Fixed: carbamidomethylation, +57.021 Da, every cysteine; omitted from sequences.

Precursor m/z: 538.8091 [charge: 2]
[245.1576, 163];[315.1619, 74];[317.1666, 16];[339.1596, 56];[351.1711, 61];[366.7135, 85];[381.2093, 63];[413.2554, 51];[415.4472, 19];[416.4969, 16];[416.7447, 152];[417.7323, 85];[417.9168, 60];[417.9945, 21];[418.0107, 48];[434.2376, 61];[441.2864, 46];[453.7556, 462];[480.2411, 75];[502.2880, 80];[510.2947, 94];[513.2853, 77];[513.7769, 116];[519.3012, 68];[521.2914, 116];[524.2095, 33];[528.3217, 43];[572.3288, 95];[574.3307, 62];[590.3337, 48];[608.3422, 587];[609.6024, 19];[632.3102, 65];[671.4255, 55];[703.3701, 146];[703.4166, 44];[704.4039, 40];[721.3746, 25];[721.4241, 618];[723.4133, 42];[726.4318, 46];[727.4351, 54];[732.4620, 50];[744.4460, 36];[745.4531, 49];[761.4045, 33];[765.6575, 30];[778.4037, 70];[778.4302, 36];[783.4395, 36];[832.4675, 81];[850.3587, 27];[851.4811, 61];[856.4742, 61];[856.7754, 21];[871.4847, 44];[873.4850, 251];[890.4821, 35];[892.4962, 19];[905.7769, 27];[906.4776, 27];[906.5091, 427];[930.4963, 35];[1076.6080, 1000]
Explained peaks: 480.24 = y4 | 608.34 = y5 +K | 721.42 = y6 +I | 906.51 = y8 +GQ | 453.76 = y8^2+ | 510.29 = y9^2+ +I | 744.45 = b7 | 873.49 = b8 +E | 930.50 = b9 +G | 315.16 = y3-18 | 590.33 = y5-18 | 703.42 = y6-18 | 704.40 = y6-17 | 832.47 = y7-17 | 339.16 = b4-17 | 726.43 = b7-18 | 1076.61 = prec
Call: GIGQIKFEGK
Estimated confidence: 0.99
Chemical formula: C49H81N13O14
Theoretical neutral mass: 1075.6026 Da
Protein's organism: Flavobacterium johnsoniae
Measured neutral mass: 1075.604 Da
Order taken from the database: G3-Q4

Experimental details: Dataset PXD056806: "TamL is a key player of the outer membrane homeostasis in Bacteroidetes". The sample comes from Flavobacterium johnsoniae. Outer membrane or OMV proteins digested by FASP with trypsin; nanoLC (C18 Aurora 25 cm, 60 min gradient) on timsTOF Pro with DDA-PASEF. Sample details: medium: CYE medium. Enzymatic digestion was performed using trypsin. These spectra were measured on timsTOF Pro.